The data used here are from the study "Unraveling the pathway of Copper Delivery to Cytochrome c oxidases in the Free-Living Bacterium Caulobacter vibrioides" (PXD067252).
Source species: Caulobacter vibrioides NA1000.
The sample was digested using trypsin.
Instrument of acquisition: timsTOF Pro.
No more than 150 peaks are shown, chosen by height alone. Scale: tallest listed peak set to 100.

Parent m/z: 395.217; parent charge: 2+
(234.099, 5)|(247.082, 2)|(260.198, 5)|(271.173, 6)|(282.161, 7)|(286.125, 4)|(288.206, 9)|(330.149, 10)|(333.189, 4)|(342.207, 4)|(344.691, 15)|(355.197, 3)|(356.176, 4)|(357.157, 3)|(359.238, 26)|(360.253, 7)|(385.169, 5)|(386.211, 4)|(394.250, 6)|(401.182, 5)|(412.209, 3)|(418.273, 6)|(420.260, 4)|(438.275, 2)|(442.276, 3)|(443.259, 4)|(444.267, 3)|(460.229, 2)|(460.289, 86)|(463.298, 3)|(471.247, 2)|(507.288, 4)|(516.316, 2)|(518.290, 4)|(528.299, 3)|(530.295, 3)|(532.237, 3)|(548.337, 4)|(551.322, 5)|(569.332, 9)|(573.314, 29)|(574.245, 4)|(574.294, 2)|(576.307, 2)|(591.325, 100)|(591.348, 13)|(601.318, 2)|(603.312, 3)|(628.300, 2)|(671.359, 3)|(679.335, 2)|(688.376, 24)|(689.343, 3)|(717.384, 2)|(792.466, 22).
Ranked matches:
- TPMTAIR [0.99]
Chemical formula: C33H60N10O10S | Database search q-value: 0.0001 | Source protein: histidine kinase (CCNA_01352, A0A0H3C728) | Protein's organism: Caulobacter vibrioides | Measured neutral mass: 788.419 Da | Order not shown by the fragments: I6-R7
Ions assigned: 288.206 is y(2) | 359.238 is y(3) | 460.289 is y(4) | 591.325 is y(5) | 688.376 is y(6) | 344.691 is y(6)++ | 330.149 is b(3) | 271.173 is y(2)-NH3 | 342.207 is y(3)-NH3 | 442.276 is y(4)-H2O | 443.259 is y(4)-NH3 | 573.314 is y(5)-H2O | 574.294 is y(5)-NH3 | 671.359 is y(6)-NH3 | 386.211 is parent-H2O++ | 401.182 is int. PMTA